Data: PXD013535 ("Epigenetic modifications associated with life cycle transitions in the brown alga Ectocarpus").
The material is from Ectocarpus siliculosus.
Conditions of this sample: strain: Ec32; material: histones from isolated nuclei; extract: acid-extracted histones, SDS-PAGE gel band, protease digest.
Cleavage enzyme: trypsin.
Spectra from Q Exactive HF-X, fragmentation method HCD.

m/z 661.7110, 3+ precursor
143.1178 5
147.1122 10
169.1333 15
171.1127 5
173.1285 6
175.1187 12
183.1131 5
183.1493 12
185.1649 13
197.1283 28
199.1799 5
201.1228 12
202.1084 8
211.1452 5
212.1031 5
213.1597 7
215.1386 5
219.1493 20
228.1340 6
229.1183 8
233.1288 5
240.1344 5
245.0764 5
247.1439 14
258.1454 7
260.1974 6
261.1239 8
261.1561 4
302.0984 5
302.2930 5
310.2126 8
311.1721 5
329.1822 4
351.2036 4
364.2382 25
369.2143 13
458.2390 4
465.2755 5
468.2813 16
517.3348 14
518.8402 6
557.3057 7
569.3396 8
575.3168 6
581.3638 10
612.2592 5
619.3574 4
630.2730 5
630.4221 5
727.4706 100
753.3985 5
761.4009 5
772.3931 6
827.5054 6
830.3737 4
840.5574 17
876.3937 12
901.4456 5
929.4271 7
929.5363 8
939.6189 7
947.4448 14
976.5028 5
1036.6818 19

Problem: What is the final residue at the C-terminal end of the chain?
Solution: K, lysine.

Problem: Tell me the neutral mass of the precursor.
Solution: M = (m/z − 1.00728) × 3 = 1982.111 Da.

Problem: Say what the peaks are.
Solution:
- 147.11: y1
- 260.20: y2
- 517.33: y5
- 630.42: y6
- 727.47: y7
- 364.24: y7^2
- 840.56: y8
- 939.62: y9
- 1036.68: y10
- 518.84: y10^2
- 247.14: b2
- 575.32: b6
- 947.44: b10
- 458.24: b5-18
- 557.31: b6-18
- 929.43: b10-18
- 219.15: a2
- 143.12: internal-VA-28
- 169.13: internal-PV-28
- 171.11: internal-VA
- 173.13: internal-TV-28
- 183.11: internal-TV-18
- 183.15: internal-IP-28
- 185.16: internal-VI-28
- 197.13: internal-PV
- 201.12: internal-TV
- 211.15: internal-IP
- 213.16: internal-VI
- 228.13: internal-VAG
- 240.13: internal-GTV-18
- 258.15: internal-GTV
- 302.10: internal-ADD
- 310.21: internal-PVI
- 329.18: internal-VAGT
- 369.21: internal-PISA
- 468.28: internal-PISAV
- 581.36: internal-PISAVL

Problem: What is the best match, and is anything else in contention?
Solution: FVAGTVADDAPVIPISAVLK
How sure: 0.99
Other contenders: none

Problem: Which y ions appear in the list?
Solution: y1, y2, y5, y6, y7, y8, y9 and y10.

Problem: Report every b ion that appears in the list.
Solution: b2, b6 and b10.